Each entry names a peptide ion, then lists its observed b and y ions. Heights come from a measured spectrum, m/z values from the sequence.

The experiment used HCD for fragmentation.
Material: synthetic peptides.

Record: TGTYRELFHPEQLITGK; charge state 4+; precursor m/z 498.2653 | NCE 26
147.113	4	y1
159.076	9	b2
204.134	6	y2
305.182	13	y3
418.266	6	y4
443.256	28	y8^2
487.237	1	b12^3
523.291	1	y13^3
531.350	2	y5
553.275	3	b9^2
577.646	10	y14^3
585.319	1	y10^2
596.309	1	b15^3
611.328	51	y15^3
630.335	100	y16^3
659.409	5	y6
666.323	3	b11^2
730.352	11	b12^2
786.894	8	b13^2
788.451	2	y7
843.436	2	b14^2
885.504	7	y8
968.484	3	b8

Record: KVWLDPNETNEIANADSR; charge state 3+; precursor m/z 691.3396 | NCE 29
175.119	3	y1
228.171	3	b2
262.151	33	y2
377.178	6	y3
448.215	9	y4
491.753	3	b8^2
527.334	19	b4
562.258	41	y5
633.295	100	y6
642.361	30	b5
663.820	19	b11^2
746.379	42	y7
853.457	5	b7
875.422	16	y8
982.499	16	b8
989.465	21	y9
1083.547	9	b9
1090.512	4	y10
1326.632	13	b11

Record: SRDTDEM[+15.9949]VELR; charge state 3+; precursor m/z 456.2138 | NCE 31
175.119	26	y1
244.140	5	b2
258.661	3	y4^2
288.125	3	b5^2
288.203	72	y2
332.178	4	y5^2
352.646	4	b6^2
359.167	7	b3
417.246	99	y3
426.164	4	b7^2
460.215	13	b4
516.314	100	y4
575.242	94	b5
663.349	10	y5
704.285	67	b6
792.392	1	y6
851.320	17	b7

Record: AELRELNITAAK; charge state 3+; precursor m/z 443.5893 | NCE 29
145.097	2	y3^2
147.113	22	y1
195.621	2	y4^2
201.087	26	b2
218.150	32	y2
252.163	2	y5^2
289.187	26	y3
300.161	2	b5^2
390.235	57	y4
413.725	5	b7^2
470.272	5	b4
503.319	19	y5
508.298	11	y9^2
520.790	2	b9^2
564.840	100	y10^2
599.315	17	b5
617.362	12	y6
629.362	34	y11^2
712.399	19	b6
826.442	45	b7
939.526	2	b8

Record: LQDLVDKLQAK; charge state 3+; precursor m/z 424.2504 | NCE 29
147.113	22	y1
218.150	27	y2
242.150	35	b2
294.197	9	y5^2
346.208	16	y3
351.711	15	y6^2
357.177	32	b3
401.245	38	y7^2
457.787	32	y8^2
459.293	39	y4
470.261	3	b4
515.301	88	y9^2
562.819	3	b10^2
579.330	47	y10^2
587.388	45	y5
702.414	100	y6
801.483	55	y7
812.451	9	b7
914.567	17	y8
1029.594	5	y9

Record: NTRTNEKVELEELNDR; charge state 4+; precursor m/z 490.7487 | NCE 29
175.119	20	y1
202.598	1	y3^2
216.098	2	b2
259.140	8	y4^2
290.146	14	y2
372.199	3	b3
404.189	100	y3
422.717	1	b7^2
472.251	7	b8^2
473.247	4	b4
517.273	57	y4
536.773	26	b9^2
582.299	1	y14^3
587.290	6	b5
593.315	28	b10^2
615.982	4	y15^3
646.315	42	y5
657.836	21	b11^2
716.332	20	b6
722.357	28	b12^2
775.358	5	y6
844.427	6	b7
943.496	4	b8
1072.538	3	b9